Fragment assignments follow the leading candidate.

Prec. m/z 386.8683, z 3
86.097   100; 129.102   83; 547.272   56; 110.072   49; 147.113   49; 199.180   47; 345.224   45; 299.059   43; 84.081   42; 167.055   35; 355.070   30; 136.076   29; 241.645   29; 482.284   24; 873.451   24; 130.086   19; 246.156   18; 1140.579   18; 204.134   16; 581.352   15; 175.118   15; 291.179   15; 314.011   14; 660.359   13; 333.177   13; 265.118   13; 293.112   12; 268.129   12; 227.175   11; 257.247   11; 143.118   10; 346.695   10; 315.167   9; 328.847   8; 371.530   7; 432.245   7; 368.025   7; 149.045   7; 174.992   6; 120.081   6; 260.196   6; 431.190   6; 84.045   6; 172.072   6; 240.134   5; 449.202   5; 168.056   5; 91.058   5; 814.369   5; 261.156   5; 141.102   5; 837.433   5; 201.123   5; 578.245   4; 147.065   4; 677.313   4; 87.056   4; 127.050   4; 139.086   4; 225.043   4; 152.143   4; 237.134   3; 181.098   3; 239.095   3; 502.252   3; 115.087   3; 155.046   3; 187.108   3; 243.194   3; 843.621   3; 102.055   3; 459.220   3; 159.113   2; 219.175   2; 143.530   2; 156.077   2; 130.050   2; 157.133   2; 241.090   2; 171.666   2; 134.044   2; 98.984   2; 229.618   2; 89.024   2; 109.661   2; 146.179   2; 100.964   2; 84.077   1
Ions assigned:
y1 +R 175.12
y2 +A 246.16
y3 +V 345.22
y4 +H 482.28
y4²⁺ 241.65
y5 +V 581.35
y5²⁺ 291.18
y7 +YE 873.45
b3 +EK(fo)Y 449.20
b4 +E 578.25
b5 +V 677.31
b6 +H 814.37
y6-H2O²⁺ 346.70
b2-H2O 268.13
b3-H2O 431.19
a1 102.06
immonium E-H2O 84.05
immonium H 110.07
immonium Y 136.08
Ranked matches:
  EK(fo)YEVHVAR (about even, 55%)
  (fo)-EKYEVHVAR (less likely, 30%)
The fragments leave the site open.
Protein's organism: Flavobacterium johnsoniae

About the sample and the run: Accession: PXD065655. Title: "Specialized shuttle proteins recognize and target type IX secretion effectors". Sample origin: Flavobacterium johnsoniae. The digestion used trypsin. Which instrument? Q Exactive Plus. The peak lists were processed by MaxQuant, which moves fragments of known charge to their 1+ m/z.